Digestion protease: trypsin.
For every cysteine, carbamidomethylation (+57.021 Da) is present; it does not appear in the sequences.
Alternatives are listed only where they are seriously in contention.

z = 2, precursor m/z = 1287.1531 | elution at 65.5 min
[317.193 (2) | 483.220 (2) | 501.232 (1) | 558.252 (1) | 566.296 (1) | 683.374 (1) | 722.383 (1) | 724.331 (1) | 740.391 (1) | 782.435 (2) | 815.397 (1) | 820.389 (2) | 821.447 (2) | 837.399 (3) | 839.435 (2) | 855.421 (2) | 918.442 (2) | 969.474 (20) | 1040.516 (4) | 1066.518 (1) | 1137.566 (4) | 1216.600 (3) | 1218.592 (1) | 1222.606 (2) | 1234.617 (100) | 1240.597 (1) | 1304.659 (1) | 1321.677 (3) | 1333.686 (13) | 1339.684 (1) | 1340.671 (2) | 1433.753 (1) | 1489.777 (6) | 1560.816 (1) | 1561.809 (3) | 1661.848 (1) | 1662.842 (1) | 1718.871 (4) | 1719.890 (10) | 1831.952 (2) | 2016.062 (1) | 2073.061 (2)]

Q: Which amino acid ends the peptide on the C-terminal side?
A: Arginine (R)

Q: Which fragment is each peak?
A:
mz,ion
317.193,y(3)
483.220,b(5)-H2O
501.232,b(5)
558.252,b(6)
724.331,b(8)-H2O
815.397,y(8)
837.399,b(9)-H2O
855.421,b(9)
969.474,y(10)
1040.516,y(11)
1066.518,b(12)-H2O
1137.566,y(12)
1216.600,y(13)-H2O
1222.606,b(14)-H2O
1234.617,y(13)
1321.677,b(15)-H2O
1333.686,y(14)
1339.684,b(15)
1489.777,y(16)
1560.816,y(17)
1661.848,y(18)
1662.842,y(18) isotope
1718.871,y(19)
1831.952,y(20)
2016.062,y(22)
2073.061,y(23)

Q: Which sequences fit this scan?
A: DLNSAGPSIGTAGVVPPAPGPQASDAAR
Match probability: 0.99
Close rivals: -

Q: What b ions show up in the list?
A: b5, b6, b9 and b15.

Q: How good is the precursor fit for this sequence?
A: The computed m/z is 1287.1513; the error is therefore +1.4 ppm.

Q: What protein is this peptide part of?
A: Ysc84 actin-binding domain-containing protein (SMACR_08560, A0A8S9A4L9), residues 609 to 636.